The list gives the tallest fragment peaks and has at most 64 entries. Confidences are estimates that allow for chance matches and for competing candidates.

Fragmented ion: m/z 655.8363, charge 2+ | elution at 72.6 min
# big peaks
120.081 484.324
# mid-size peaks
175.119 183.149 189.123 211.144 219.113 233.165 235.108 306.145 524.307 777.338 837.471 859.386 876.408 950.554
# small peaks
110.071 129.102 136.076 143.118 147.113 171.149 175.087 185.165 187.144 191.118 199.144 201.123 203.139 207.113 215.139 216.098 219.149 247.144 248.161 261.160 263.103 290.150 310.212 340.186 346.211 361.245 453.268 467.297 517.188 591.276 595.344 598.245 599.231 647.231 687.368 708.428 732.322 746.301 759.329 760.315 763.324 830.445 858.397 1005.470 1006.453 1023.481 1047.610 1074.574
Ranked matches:
* LFNTDGEVFVVA - 99%
Modifications: none | Molecular formula: C61H91N13O19 | Calculated mass: 1309.6554 Da | Explained intensity: 32% | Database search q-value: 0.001 | Neutral mass: 1309.658 Da
Labelled peaks:
- 120.081: imm(F)
- 189.123: y_2
- 233.165: a_2
- 261.160: b_2
- 346.211: int(VFV)
- 591.276: b_5
- 759.329: b_7-H2O
- 760.315: b_7-NH3
- 777.338: b_7
- 858.397: b_8-H2O
- 859.386: b_8-NH3
- 876.408: b_8
- 1005.470: b_9-H2O
- 1006.453: b_9-NH3
- 1023.481: b_9

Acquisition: Proteins were proteolysed with trypsin. Which instrument and fragmentation? Orbitrap Exploris 480 and HCD.